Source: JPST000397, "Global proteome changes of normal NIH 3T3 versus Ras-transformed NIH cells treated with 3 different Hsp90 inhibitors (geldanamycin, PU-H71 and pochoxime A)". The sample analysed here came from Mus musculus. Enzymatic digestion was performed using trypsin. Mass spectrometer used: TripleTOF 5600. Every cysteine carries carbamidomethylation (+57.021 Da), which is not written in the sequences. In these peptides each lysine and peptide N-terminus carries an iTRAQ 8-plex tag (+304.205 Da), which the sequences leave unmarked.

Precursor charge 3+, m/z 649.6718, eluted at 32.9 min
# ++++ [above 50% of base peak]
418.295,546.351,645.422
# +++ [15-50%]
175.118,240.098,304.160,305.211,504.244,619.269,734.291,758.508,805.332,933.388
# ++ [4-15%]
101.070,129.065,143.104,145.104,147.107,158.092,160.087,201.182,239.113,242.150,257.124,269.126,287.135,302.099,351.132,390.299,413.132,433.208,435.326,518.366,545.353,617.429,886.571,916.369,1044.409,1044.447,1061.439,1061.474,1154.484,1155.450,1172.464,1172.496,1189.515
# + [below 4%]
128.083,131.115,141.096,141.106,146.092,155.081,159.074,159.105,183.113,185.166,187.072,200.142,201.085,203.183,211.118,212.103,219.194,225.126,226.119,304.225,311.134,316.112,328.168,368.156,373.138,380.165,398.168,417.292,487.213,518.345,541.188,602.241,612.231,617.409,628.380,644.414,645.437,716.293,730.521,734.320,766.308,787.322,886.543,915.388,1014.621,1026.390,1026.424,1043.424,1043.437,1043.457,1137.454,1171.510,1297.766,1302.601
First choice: IQVLQQQADDAEER
Confidence in the match: confident, 99%
Close rivals: none close
Mods: only the fixed ones; Formula: C74[13C]7H135N24[15N]O30; Monoisotopic mass: 1946.0012 Da; Error: -3.9 ppm; Intensity explained: 73%; Bond coverage: 13 of 13; Neutral mass: 1945.994 Da
Peak labels: 546.35 b2 | 418.30 b1 | 645.42 b3 | 805.33 y7 | 504.24 y4 | 619.27 y5 | 304.16 y2 | 734.29 y6 | 175.12 y1 | 933.39 y8 | 758.51 b4 | 305.21 whole tag | 617.43 a3 | 916.37 y8-NH3 | 1189.52 y10 | 1044.41 y9-NH3 | 1061.44 y9 | 390.30 a1 | 1172.50 y10-NH3 | 242.15 internal-LQ | 886.57 b5 | 302.10 internal-ADD | 101.07 Q immonium | 158.09 y1-NH3 | 257.12 internal-QQ | 518.37 a2 | 287.14 y2-NH3 | 433.21 y3 | 915.39 y8-H2O | 1014.62 b6 | 187.07 internal-AD | 1302.60 y11 | 201.09 internal-AE | 602.24 y5-NH3 | 1043.44 y9-H2O | 716.29 y6-H2O | 487.21 y4-NH3 | 1171.51 y10-H2O | 787.32 y7-H2O | 316.11 internal-DAE